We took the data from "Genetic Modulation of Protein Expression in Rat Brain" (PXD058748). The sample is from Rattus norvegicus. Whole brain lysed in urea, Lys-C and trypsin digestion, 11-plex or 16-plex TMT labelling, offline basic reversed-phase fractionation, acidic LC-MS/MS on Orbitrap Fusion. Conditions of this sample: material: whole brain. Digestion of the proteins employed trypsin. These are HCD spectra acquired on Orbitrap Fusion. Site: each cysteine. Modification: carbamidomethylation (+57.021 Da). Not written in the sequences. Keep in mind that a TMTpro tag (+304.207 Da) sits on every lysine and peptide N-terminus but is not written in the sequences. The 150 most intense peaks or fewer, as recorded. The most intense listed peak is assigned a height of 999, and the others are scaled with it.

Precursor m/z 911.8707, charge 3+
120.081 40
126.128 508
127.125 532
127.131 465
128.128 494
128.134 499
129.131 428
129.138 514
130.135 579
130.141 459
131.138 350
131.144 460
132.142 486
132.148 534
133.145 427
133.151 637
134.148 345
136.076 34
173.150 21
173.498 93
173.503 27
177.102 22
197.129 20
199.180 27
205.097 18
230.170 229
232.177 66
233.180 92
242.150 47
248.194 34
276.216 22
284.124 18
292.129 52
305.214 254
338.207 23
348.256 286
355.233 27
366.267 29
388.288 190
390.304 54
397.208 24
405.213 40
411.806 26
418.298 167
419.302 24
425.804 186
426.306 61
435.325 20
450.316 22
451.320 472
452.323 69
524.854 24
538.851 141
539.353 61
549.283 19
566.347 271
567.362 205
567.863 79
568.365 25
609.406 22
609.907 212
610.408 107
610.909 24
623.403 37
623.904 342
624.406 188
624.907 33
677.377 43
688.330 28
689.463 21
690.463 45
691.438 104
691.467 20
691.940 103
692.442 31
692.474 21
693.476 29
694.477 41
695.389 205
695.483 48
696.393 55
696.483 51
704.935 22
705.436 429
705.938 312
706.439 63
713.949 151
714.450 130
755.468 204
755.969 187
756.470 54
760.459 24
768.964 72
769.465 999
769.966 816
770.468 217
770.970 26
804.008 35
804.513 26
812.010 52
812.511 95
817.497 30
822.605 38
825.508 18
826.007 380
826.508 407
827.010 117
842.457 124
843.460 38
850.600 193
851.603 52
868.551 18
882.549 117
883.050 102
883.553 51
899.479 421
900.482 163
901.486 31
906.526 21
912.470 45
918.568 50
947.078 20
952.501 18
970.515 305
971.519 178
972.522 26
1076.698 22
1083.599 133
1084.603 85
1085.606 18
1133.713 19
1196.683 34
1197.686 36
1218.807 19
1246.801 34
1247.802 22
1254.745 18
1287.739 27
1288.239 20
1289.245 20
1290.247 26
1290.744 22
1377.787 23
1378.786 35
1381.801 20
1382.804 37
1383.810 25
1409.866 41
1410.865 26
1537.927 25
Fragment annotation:
451.320	y1
566.347	y2
695.389	y3
842.457	y4
899.479	y5
970.515	y6
1083.599	y7
1196.683	y8
418.298	b1
850.600	b2
425.804	b2^2
1076.698	b4
538.851	b4^2
1133.713	b5
567.362	b5^2
1246.801	b6
623.904	b6^2
1409.866	b7
705.436	b7^2
1537.927	b8
769.465	b8^2
826.007	b9^2
882.549	b10^2
677.377	y3-18
952.501	y6-18
760.459	b8-18^2
817.497	b9-17^2
390.304	a1
822.605	a2
1218.807	a6
177.102	GF-28 internal
205.097	GF internal
242.150	QL internal
284.124	PEG internal
292.129	YQ internal
355.233	QLL internal
397.208	PEGL internal
405.213	LYQ internal
688.330	PEGLYQ internal
120.081	immonium F
136.076	immonium Y
305.214	tag ion
126.128	reporter ion
127.125	reporter ion
127.131	reporter ion
128.128	reporter ion
128.134	reporter ion
129.131	reporter ion
129.138	reporter ion
130.135	reporter ion
130.141	reporter ion
131.138	reporter ion
131.144	reporter ion
132.142	reporter ion
132.148	reporter ion
133.145	reporter ion
133.151	reporter ion
134.148	reporter ion
419.302	b1 iso1
426.306	b2^2 iso1
452.323	y1 iso1
539.353	b4^2 iso1
567.863	b5^2 iso1
568.365	b5^2 iso2
624.406	b6^2 iso1
624.907	b6^2 iso2
696.393	y3 iso1
705.938	b7^2 iso1
706.439	b7^2 iso2
769.966	b8^2 iso1
770.468	b8^2 iso2
770.970	b8^2 iso3
826.508	b9^2 iso1
827.010	b9^2 iso2
843.460	y4 iso1
851.603	b2 iso1
883.050	b10^2 iso1
883.553	b10^2 iso2
900.482	y5 iso1
901.486	y5 iso2
971.519	y6 iso1
972.522	y6 iso2
1084.603	y7 iso1
1085.606	y7 iso2
1197.686	y8 iso1
1247.802	b6 iso1
1410.865	b7 iso1
Peptide: LKPEGLYQLLAGFEDK
Assignment confidence: near certain, 99%
Modifications: only the fixed ones | Chemical formula: C109[13C]21H208N22[15N]6O34 | Calculated mass: 2732.5934 Da | Precursor mass error: -1.2 ppm | Share of listed intensity explained: 82% | From protein: Inosine triphosphate pyrophosphatase (Itpa, D3ZW55) | Taxon: Rattus norvegicus | Neutral mass: 2732.590 Da